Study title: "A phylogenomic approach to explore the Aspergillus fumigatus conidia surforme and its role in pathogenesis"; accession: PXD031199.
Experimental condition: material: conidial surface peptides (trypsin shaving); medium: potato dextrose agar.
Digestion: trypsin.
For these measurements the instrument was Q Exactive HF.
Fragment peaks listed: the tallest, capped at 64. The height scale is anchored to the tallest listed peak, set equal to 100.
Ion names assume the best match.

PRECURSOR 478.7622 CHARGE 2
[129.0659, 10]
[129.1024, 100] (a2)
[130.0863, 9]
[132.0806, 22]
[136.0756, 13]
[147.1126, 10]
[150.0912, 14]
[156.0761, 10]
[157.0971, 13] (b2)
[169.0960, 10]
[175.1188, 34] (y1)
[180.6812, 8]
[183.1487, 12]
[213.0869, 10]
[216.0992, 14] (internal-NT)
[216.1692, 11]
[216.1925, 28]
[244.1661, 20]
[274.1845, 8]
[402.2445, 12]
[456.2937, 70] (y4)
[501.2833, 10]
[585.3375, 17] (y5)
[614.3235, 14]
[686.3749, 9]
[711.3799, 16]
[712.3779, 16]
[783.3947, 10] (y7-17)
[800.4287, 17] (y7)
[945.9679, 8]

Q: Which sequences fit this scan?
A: GVNTEPIAR
Estimated probability: 0.99

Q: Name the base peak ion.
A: Ion a2 is the peak at m/z 129.1024: the first 2 residues (GV), charge 1+, minus CO.